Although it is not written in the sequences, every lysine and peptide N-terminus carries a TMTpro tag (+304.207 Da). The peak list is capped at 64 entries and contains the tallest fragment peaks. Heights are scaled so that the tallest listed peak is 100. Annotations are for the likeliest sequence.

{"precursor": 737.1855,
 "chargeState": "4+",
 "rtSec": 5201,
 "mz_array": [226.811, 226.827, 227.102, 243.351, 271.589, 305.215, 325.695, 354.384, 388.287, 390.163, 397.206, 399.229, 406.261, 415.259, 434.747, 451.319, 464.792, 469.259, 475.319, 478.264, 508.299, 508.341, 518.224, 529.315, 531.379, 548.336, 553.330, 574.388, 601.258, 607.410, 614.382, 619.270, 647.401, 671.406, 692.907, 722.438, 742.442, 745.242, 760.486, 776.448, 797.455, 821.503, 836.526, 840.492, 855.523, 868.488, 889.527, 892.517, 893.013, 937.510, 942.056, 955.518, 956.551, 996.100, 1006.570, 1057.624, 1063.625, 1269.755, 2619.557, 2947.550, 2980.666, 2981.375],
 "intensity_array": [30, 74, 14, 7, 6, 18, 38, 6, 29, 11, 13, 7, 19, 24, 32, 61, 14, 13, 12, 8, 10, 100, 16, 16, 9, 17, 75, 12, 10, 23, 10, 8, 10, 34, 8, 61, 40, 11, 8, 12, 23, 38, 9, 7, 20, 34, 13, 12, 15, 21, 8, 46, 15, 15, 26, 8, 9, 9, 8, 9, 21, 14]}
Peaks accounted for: y1 451.319 | y2 508.341 | y3 607.410 | y4 722.438 | y5 821.503 | y7 1063.625 | y10 2+ 855.523 | y13 2+ 996.100 | b1 406.261 | b2 553.330 | b4 797.455 | b5 868.488 | b6 955.518 | b11 2+ 892.517 | b12 2+ 942.056 | b13 2+ 1006.570 | b6-H2O 937.510 | a5 840.492 | internal-PALD 397.206 | internal-DK 548.336 | internal-DKV 647.401 | internal-LDKV 760.486 | internal-DKVE 776.448 | cleaved tag 305.215 | b11 2+ isotope 893.013
ID: TFPFASPALDKVEIVN[+0.9840]VGK (medium, 75%) / TFPFASPALDKVELVN[+0.9840]VGK (very low, 25%)
These differ only by I and L, which have the same mass.

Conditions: The protein sample was treated with trypsin for digestion. MS used: Orbitrap Fusion Lumos.